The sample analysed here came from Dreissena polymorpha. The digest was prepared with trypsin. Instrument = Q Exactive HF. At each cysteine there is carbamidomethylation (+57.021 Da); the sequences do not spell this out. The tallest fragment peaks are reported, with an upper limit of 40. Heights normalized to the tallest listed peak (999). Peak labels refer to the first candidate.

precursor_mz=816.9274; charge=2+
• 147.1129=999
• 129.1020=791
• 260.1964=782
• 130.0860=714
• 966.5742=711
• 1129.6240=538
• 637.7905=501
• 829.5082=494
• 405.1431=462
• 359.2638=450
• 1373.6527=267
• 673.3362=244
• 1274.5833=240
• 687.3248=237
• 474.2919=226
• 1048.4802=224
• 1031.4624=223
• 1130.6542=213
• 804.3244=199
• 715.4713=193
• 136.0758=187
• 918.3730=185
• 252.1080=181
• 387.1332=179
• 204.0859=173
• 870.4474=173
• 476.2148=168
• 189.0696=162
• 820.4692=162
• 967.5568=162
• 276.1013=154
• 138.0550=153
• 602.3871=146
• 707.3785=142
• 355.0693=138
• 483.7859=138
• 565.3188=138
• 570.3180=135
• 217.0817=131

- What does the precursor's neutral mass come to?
  Neutral mass: 1631.840 Da; formula: (m/z − 1.00728) × 2.

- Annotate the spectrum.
  129.10: y_1-H2O
130.09: y_1-NH3
136.08: immonium Y
147.11: y_1
189.07: b_2
217.08: SE internal
252.11: HN internal
260.20: y_2
276.10: b_3
359.26: y_3
387.13: b_4-H2O
405.14: b_4
474.29: y_4
483.79: y_8²⁺
565.32: y_9²⁺
602.39: y_5
637.79: b_11²⁺
687.32: b_12²⁺
715.47: y_6
804.32: b_7
829.51: y_7
918.37: b_8
966.57: y_8
1031.46: b_9
1129.62: y_9
1274.58: b_11
1373.65: b_12

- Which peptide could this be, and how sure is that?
  - MGSEVYHNLKDVIK (99%)